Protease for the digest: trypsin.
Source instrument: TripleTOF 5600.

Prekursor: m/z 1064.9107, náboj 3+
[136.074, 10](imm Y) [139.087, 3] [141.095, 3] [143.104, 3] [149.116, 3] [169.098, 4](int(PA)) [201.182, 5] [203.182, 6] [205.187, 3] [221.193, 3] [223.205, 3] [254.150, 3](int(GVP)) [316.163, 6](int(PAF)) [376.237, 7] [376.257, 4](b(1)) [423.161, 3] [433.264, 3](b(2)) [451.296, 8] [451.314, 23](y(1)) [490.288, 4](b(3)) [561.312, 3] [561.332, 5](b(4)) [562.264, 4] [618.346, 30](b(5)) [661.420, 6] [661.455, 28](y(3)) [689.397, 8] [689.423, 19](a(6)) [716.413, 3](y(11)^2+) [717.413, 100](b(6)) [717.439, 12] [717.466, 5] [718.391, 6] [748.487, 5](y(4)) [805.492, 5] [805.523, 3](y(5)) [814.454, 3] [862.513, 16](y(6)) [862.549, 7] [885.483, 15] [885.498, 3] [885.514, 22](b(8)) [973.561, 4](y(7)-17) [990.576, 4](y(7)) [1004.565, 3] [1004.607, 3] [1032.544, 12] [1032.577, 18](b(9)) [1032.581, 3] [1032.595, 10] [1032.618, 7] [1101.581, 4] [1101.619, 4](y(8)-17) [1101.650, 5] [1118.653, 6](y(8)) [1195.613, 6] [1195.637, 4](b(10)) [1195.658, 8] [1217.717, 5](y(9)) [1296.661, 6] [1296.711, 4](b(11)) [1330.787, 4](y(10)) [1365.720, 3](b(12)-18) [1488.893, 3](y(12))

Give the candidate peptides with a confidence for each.
(+304.21)-AGGAGVPAFYTSTGYGTLVQQGGSPIK(+304.21), probability 0.99

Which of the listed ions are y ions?
y1, y3, y4, y5, y6, y7, y8, y9, y10, y11 and y12.